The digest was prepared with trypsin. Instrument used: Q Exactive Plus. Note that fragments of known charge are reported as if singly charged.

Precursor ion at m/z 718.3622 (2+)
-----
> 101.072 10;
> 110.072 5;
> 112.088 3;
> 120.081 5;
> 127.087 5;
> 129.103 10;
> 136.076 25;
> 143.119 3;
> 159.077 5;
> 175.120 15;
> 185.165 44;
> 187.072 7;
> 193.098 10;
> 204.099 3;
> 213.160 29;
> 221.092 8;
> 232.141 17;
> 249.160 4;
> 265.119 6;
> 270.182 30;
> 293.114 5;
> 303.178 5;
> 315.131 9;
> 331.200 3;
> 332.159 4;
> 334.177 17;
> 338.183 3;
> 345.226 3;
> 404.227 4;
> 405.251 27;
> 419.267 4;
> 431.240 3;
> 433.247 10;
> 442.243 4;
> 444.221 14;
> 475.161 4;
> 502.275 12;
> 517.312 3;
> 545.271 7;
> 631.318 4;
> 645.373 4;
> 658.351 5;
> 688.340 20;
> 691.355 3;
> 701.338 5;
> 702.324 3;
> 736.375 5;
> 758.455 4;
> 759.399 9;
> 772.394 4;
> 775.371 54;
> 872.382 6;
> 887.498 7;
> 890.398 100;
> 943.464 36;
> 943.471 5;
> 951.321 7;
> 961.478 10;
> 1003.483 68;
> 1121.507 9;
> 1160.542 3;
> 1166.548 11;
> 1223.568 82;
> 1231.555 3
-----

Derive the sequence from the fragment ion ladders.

From precursor m/z 718.3622 and charge 2+, the neutral mass comes to 1434.710 Da.

y-ion series, C-terminus onward, starting at 19.018 (water plus a proton):
y1 175.120: +156.102 = R
y ion 303.178: +128.058 = a gap that may be Q, or A + G (this step gives no order)
y ion 431.240: +128.062 = Q
y ion 502.275: +71.035 = A
y ion 631.318: +129.043 = E
y ion 688.340: +57.022 = G
y ion 775.371: +87.031 = S
y ion 890.398: +115.027 = D
y ion 1003.483: +113.085 = L/I
y ion 1166.548: +163.065 = Y
y ion 1223.568: +57.020 = G
Between the last y ion and the whole peptide (MH+): 212.15 = a gap that may be L/I + V (this step gives no order)

b series (read from the N-terminus; start 1.007, a proton):
b2 213.160: +212.153 = a gap that may be L/I + V (this step gives no order)
b3 270.182: +57.022 = G
b4 433.247: +163.065 = Y

What the steps support is [212.153 Da]GYLDSGEAQ[128.058 Da]R; they leave the rest open. Read L as L or I.

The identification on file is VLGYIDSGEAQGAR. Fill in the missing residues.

212.153: VL, 212.152 by calculation
128.058: GA, 128.059 by calculation
Whole peptide: calculated 1434.710 Da, measured 1434.710.

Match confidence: 99%
Interpreted peaks: 175.120 y1 | 303.178 y3 | 431.240 y4 | 502.275 y5 | 631.318 y6 | 688.340 y7 | 775.371 y8 | 890.398 y9 | 1003.483 y10 | 1166.548 y11 | 1223.568 y12 | 213.160 b2 | 270.182 b3 | 433.247 b4 | 872.382 y9-H2O | 185.165 a2 | 405.251 a4 | 159.077 internal-GE-CO | 187.072 internal-GE | 193.098 internal-GY-CO | 221.092 internal-GY | 334.177 internal-LGY | 101.072 Q immonium | 112.088 R-NH3 immonium | 136.076 Y immonium